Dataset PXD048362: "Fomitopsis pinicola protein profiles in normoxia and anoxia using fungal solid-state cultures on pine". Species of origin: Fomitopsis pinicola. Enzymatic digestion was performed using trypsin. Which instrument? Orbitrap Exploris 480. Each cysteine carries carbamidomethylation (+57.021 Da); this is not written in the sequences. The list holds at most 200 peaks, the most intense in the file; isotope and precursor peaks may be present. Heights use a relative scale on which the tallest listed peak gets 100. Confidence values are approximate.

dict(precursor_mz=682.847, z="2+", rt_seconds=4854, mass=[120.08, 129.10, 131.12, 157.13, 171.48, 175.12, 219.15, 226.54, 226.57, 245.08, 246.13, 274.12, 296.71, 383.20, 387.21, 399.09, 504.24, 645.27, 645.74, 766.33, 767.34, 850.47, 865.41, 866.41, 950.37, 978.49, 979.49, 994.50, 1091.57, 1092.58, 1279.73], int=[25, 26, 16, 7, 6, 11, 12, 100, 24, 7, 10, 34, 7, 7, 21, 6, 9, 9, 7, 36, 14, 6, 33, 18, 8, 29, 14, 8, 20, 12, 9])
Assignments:
mz,ion
120.08,immonium F
175.12,y1
245.08,DE internal
246.13,a2
274.12,b2
387.21,b3
504.24,y4
766.33,y6
767.34,y6+i
865.41,y7
866.41,y7+i
978.49,y8
979.49,y8+i
1091.57,y9
1092.58,y9+i
Suggested sequence: LCLLVFDEEAR (99%)
Chemical formula: C60H97N15O19S | Calculated monoisotopic mass: 1363.6806 Da | Bonds covered: 6 of 10 | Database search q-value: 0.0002 | Source protein: SCD domain-containing protein (FOMPIDRAFT_1116844, S8EG01) | Protein positions: 494-504 | Order not fixed by the main ion series: L1-C2, F6-D7, E8-A10